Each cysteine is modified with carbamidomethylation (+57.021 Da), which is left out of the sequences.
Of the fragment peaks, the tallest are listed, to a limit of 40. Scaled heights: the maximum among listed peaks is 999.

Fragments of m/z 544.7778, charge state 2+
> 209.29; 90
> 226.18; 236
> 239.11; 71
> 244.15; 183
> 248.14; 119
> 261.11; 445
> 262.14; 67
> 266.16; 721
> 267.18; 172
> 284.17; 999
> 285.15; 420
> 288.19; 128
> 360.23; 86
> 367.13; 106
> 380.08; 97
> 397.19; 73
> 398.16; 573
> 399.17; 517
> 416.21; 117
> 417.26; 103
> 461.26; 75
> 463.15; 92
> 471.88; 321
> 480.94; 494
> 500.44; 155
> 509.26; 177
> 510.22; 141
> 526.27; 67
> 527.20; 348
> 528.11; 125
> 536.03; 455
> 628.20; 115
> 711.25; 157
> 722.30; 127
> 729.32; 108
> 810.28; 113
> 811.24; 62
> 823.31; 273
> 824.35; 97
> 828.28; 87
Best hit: AGHTNFTVNK, confident, 99%
Formula: C47H73N15O15
Calculated monoisotopic mass: 1087.5411 Da
Precursor mass error: -0.0 ppm
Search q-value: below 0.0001
Protein match: Uncharacterized lipoprotein YjhA (yjhA, O34725)
Measured neutral mass: 1087.541 Da
Assigned peaks:
261.11 → y2+
360.23 → y3+
461.26 → y4+
722.30 → y6+
823.31 → y7+
480.94 → y8++
509.26 → y9++
266.16 → b3+
367.13 → b4+
628.20 → b6+
729.32 → b7+
828.28 → b8+
244.15 → y2-NH3+
248.14 → b3-H2O+
463.15 → b5-H2O+
711.25 → b7-H2O+
810.28 → b8-H2O+
471.88 → b9++ or y8-H2O++
536.03 → prec-H2O++
824.35 → y7+ iso1

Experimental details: The sample was sourced from Bacillus subtilis subsp. subtilis NCIB 3610 = ATCC 6051 = DSM 10. Recorded for this sample: strain: NCIB 3610; material: pellicle biofilm cells; time: 32 h. Proteolytic enzyme: trypsin. Fragmentation type: HCD. Fragment m/z values are accurate only to about 0.5.